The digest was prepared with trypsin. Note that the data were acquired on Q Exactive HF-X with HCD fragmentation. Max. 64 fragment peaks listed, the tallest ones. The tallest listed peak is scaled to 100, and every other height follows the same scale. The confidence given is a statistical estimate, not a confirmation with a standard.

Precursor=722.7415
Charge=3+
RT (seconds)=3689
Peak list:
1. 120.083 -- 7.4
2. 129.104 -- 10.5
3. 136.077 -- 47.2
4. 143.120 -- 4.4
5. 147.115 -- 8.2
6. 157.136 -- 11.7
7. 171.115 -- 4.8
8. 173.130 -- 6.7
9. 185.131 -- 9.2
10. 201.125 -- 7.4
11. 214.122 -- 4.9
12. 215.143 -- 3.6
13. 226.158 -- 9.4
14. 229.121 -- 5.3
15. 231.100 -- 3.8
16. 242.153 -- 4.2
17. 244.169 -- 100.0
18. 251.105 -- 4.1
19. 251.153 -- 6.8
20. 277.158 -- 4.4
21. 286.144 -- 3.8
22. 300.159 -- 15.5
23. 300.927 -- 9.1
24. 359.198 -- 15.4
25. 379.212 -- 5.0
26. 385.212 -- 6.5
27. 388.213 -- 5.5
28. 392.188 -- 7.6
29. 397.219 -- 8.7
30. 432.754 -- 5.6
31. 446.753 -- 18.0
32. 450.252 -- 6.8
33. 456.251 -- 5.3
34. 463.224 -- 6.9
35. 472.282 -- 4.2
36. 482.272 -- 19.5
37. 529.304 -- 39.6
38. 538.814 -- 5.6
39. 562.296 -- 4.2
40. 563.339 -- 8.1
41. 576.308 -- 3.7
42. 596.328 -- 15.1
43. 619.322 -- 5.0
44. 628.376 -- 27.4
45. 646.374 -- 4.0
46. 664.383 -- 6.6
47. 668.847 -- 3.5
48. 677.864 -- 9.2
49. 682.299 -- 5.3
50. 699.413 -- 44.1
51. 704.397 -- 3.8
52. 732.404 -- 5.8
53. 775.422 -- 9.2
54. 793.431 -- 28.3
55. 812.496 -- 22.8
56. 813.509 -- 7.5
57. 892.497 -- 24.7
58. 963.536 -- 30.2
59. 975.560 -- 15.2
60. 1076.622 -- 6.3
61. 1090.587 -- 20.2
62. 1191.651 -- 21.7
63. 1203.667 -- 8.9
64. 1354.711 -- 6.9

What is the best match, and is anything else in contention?
IHQALTEVALDYLAVGIDPK (99%)

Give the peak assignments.
  244.169 y(2)
  136.077 imm(Y)
  699.413 y(7)
  529.304 y(5)
  963.536 b(9)
  793.431 b(7)
  628.376 y(6)
  892.497 b(8)
  812.496 y(8)
  1191.651 b(11)
  1090.587 y(10)
  482.272 b(9)++
  446.753 b(8)++
  300.159 int EVA
  359.198 y(3)
  975.560 y(9)
  596.328 b(11)++
  157.136 int AL-CO
  129.104 y(1)-H2O
  226.158 y(2)-H2O
  185.131 int AL
  677.864 b(12)++
  775.422 b(7)-H2O
  1203.667 y(11)
  397.219 b(7)++
  147.115 y(1)
  563.339 b(5)
  392.188 int LDY
  201.125 int EV-CO
  463.224 int ALDY
  1354.711 b(12)
  251.153 b(2)
  450.252 b(4)
  664.383 b(6)
  385.212 int VGID
  1076.622 b(10)
  538.814 b(10)++
  388.213 b(7)-H2O++
  229.121 int EV
  379.212 b(3)
  171.115 int VA
  277.158 int YL
  143.120 int VA-CO
  472.282 y(4)
  646.374 b(6)-H2O
  286.144 int GID
  231.100 int TE
  215.143 int LT

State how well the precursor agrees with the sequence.
We calculate m/z 722.7317, so the error is +13.6 ppm.